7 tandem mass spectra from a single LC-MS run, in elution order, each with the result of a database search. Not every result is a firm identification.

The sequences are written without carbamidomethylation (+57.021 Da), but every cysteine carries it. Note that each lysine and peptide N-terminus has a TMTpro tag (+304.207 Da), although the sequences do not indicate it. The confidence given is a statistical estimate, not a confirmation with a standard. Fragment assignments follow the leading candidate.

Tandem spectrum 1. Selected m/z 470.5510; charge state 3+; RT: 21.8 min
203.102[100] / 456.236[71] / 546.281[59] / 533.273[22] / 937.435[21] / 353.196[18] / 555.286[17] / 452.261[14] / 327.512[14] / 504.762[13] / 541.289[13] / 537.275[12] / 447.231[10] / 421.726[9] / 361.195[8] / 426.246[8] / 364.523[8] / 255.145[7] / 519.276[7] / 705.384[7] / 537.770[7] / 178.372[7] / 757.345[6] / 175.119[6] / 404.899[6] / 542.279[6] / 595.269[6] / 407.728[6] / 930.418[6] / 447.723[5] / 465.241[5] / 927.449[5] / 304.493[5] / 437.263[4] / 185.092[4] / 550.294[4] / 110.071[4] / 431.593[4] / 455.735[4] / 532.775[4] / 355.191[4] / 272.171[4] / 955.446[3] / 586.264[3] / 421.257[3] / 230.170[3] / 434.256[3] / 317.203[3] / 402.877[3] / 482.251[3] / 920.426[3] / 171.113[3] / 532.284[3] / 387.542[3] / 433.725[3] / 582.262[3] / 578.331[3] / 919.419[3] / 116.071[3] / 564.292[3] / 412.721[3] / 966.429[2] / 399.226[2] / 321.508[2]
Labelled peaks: [(203.102, "y2"), (434.256, "b1"), (705.384, "b3"), (353.196, "b3^2"), (421.726, "b4^2"), (185.092, "y2-H2O"), (412.721, "b4-H2O^2"), (456.236, "b5-H3PO4^2"), (504.762, "b6-H3PO4^2"), (555.286, "b7-H3PO4^2"), (595.269, "b7-H2O^2"), (110.071, "H immonium")]
Possible identities:
1. ERDHS[Phospho]PTPS - 0.95
Protein: Pre-mRNA 3'-end-processing factor FIP1 (Fip1l1, Q9D824); Protein's organism: Mus musculus; Measured neutral mass: 1408.631 Da

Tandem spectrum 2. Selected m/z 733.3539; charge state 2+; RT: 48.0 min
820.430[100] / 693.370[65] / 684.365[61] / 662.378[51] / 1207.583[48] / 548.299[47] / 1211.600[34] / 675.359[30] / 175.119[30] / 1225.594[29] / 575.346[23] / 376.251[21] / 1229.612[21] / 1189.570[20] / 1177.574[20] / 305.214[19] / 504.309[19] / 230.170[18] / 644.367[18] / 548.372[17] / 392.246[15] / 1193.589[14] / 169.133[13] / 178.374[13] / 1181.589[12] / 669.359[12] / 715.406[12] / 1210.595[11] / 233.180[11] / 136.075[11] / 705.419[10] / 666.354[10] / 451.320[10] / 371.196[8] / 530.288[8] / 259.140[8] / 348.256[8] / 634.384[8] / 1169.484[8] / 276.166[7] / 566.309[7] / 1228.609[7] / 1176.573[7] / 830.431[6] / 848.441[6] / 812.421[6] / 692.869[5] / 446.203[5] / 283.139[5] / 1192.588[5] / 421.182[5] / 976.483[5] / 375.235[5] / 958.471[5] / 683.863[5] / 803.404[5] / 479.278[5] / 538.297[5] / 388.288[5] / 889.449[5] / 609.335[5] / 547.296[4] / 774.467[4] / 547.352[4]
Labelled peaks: [(175.119, "y1"), (276.166, "y2"), (375.235, "y3"), (538.297, "y4"), (609.335, "y5"), (666.354, "y6"), (820.430, "y8"), (392.246, "b1"), (479.278, "b2"), (259.140, "y2-NH3"), (803.404, "y8-NH3"), (889.449, "y9-H3PO4"), (976.483, "y10-H3PO4"), (548.299, "b3-H3PO4"), (830.431, "b7-H3PO4"), (684.365, "precursor-H3PO4^2"), (283.139, "PGGA internal"), (446.203, "PGGAY internal"), (136.075, "Y immonium"), (305.214, "cleaved tag")]
Possible identities:
1. SSS[Phospho]PGGAYVTR - 0.99
Protein: Vimentin (Vim, P20152); Protein's organism: Mus musculus; Measured neutral mass: 1464.693 Da

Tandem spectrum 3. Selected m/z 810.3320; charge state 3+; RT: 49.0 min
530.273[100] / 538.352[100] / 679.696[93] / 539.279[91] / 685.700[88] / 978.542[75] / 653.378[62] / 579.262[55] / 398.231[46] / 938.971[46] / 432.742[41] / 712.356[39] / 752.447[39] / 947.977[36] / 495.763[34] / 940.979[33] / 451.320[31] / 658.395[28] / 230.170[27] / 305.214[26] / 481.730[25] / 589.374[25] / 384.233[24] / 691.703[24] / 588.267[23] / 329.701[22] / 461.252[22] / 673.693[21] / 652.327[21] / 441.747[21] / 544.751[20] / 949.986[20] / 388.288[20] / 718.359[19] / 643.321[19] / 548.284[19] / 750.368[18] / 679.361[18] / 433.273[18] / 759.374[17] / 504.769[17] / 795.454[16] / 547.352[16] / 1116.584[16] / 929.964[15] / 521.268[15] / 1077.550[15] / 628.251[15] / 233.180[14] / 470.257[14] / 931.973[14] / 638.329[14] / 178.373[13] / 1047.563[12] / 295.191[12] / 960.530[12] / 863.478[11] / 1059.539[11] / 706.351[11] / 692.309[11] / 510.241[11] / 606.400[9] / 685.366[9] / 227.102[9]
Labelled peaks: [(451.320, "y1"), (538.352, "y2"), (653.378, "y3"), (752.447, "y4"), (978.542, "y6"), (433.273, "b1"), (589.374, "b2"), (295.191, "b2^2"), (863.478, "y5-H2O"), (960.530, "y6-H2O"), (1047.563, "y7-H3PO4"), (658.395, "b3-H3PO4"), (329.701, "b3-H3PO4^2"), (795.454, "b4-H3PO4"), (398.231, "b4-H3PO4^2"), (481.730, "b5-H3PO4^2"), (510.241, "b6-H3PO4^2"), (305.214, "cleaved tag")]
Possible identities:
1. QRS[Phospho]HS[Phospho]GS[Phospho]S[Phospho]PEVDSK - 0.99
Protein: Serine/arginine repetitive matrix protein 2 (Srrm2, Q8BTI8); Protein's organism: Mus musculus; Measured neutral mass: 2427.974 Da

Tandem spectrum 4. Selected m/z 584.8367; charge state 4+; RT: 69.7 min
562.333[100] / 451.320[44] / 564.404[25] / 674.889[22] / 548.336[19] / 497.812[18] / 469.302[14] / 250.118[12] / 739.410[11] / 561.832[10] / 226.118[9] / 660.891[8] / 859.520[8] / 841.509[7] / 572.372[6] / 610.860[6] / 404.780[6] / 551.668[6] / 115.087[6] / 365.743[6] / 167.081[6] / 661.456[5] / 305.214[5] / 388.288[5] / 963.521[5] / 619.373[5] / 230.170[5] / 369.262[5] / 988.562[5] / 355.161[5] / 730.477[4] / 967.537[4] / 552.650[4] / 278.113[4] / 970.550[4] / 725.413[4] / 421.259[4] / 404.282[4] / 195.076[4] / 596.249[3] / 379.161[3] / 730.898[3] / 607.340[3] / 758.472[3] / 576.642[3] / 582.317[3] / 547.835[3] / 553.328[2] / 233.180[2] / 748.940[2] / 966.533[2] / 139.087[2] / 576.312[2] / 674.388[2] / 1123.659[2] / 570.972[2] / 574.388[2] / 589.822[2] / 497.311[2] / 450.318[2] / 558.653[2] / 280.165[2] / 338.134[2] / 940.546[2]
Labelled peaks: [(451.320, "y1"), (564.404, "y2"), (661.456, "y3"), (730.477, "y4"), (365.743, "y4^2"), (859.520, "y5"), (988.562, "y6"), (607.340, "y8^2"), (369.262, "b1^2"), (404.780, "b2^2"), (469.302, "b3^2"), (497.812, "b4^2"), (1123.659, "b5"), (562.333, "b5^2"), (610.860, "b6^2"), (674.889, "b7^2"), (739.410, "b8^2"), (841.509, "y5-H2O"), (421.259, "y5-H2O^2"), (970.550, "y6-H2O"), (553.328, "b5-H2O^2"), (730.898, "b8-NH3^2"), (139.087, "S[Dehydrated]P-CO internal"), (167.081, "S[Dehydrated]P internal"), (226.118, "PQ internal"), (280.165, "S[Dehydrated]PL internal"), (355.161, "EPQ internal"), (305.214, "cleaved tag")]
Possible identities:
1. KAEGEPQEES[Dehydrated]PLK - 0.90
Protein: Bcl-2-associated transcription factor 1 (Bclaf1, Q8K019); Protein's organism: Mus musculus; Measured neutral mass: 2335.318 Da

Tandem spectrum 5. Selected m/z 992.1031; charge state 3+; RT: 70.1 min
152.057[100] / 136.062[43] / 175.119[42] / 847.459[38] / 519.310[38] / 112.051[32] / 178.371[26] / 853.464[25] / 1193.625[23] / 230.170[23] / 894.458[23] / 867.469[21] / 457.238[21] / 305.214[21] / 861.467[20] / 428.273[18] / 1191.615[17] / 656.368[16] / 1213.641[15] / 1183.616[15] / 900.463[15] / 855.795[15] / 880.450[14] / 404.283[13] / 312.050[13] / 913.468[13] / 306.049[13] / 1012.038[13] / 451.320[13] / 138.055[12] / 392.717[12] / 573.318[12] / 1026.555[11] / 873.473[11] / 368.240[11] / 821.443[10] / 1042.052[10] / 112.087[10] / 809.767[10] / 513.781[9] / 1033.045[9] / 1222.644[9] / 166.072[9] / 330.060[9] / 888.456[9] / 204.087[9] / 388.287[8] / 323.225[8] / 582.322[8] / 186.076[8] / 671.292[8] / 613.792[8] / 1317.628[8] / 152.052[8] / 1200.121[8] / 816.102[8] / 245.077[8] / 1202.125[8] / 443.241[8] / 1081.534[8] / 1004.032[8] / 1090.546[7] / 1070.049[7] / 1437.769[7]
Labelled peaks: [(175.119, "y1"), (428.273, "y3"), (404.283, "b1"), (519.310, "b2"), (656.368, "b3"), (392.717, "b5^2"), (913.468, "b6"), (457.238, "b6^2"), (1026.555, "b7"), (513.781, "b7^2"), (671.292, "y11-H3PO4^2"), (1437.769, "b11-H3PO4"), (112.087, "R-NH3 immonium"), (305.214, "cleaved tag")]
Possible identities:
1. VDHGAEIITQS[Phospho]PS[Phospho]RS[Phospho]SVAS[Phospho]PRR - 0.25
2. VDHGAEIITQS[Phospho]PS[Phospho]RSS[Phospho]VAS[Phospho]PRR - 0.25
3. VDHGAEIITQS[Phospho]PSRS[Phospho]S[Phospho]VAS[Phospho]PRR - 0.20
4. something unlisted - 0.30
Localization is not certain.
Measured neutral mass: 2973.287 Da

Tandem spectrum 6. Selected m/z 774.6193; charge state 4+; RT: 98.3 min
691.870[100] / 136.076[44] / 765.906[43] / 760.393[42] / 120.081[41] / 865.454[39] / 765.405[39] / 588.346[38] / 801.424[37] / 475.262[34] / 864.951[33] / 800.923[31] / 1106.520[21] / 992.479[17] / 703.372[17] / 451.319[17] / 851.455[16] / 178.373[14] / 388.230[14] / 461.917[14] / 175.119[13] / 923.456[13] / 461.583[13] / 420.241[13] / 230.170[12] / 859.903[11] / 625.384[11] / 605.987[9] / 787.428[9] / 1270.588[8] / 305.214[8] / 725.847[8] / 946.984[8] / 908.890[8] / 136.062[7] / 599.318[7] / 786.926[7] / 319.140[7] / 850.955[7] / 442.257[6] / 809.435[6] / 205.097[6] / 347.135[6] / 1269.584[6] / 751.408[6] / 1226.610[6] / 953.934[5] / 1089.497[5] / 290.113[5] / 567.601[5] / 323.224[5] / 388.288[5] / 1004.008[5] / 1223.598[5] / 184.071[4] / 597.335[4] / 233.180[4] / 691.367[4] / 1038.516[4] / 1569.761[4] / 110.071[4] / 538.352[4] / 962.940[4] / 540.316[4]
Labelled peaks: [(175.119, "y1"), (388.230, "y4"), (475.262, "y5"), (588.346, "y6"), (703.372, "y7"), (760.393, "y8"), (923.456, "y9"), (420.241, "b1"), (442.257, "b5^2"), (540.316, "b7^2"), (691.870, "b10^2"), (461.583, "b10^3"), (765.405, "b11^2"), (800.923, "b12^2"), (864.951, "b13^2"), (992.479, "y10-H2O"), (1106.520, "y11-H2O"), (110.071, "H immonium"), (120.081, "F immonium"), (136.076, "Y immonium"), (305.214, "cleaved tag"), (461.917, "b10^3 iso1"), (765.906, "b11^2 iso1"), (801.424, "b12^2 iso1"), (865.454, "b13^2 iso1")]
Possible identities:
1. N[Deamidated]GLHRPVSTDFAQY[Phospho]NSYGDISGGVR - 0.90
Protein: Actin-binding LIM protein 1 (Ablim1, Q8K4G5); Protein's organism: Mus musculus; Measured neutral mass: 3094.448 Da

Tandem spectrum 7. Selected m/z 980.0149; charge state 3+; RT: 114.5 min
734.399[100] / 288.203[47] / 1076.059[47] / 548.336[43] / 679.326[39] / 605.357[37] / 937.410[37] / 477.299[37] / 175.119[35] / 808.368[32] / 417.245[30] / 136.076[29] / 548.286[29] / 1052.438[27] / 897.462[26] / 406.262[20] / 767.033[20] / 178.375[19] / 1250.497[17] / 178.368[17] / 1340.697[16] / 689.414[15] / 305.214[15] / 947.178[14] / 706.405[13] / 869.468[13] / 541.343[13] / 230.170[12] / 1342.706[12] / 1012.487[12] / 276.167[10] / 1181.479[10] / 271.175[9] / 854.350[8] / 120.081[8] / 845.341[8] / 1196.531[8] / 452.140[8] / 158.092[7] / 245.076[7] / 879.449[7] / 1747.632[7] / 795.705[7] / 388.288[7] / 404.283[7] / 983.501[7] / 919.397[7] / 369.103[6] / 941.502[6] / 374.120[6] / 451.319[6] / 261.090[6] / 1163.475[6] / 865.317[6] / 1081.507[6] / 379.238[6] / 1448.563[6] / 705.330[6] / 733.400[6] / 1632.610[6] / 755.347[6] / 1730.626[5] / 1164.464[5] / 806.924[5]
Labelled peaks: [(175.119, "y1"), (288.203, "y2"), (417.245, "y3"), (548.286, "y4"), (679.326, "y5"), (808.368, "y6"), (937.410, "y7"), (1052.438, "y8"), (1181.479, "y9"), (406.262, "b1"), (477.299, "b2"), (548.336, "b3"), (605.357, "b4"), (734.399, "b5"), (897.462, "b6"), (1012.487, "b7"), (158.092, "y1-NH3"), (271.175, "y2-NH3"), (919.397, "y7-H2O"), (1163.475, "y9-H2O"), (1164.464, "y9-NH3"), (1250.497, "y10-H3PO4"), (879.449, "b6-H2O"), (1081.507, "b8-H3PO4"), (1196.531, "b9-H3PO4"), (706.405, "a5"), (869.468, "a6"), (245.076, "ED internal"), (261.090, "EM internal"), (374.120, "EDE internal"), (136.076, "Y immonium"), (305.214, "cleaved tag")]
Possible identities:
1. TAAGEYDS[Phospho]DS[Phospho]ES[Phospho]EDEEMMEIR - 0.98
Protein: GTP-binding protein 4 (Gtpbp4, Q99ME9); Protein's organism: Mus musculus; Measured neutral mass: 2937.023 Da

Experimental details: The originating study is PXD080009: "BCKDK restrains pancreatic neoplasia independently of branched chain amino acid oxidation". Sampled organism(s): Mus musculus. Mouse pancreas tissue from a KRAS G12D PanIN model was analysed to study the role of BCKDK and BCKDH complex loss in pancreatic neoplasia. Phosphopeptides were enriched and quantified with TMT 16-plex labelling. The sample: material: pancreas tissue; extract: phosphopeptide enrichment (Fe-NTA). The protease used was trypsin. Mass spectrometer: Orbitrap Fusion Lumos. Fragmentation method: HCD.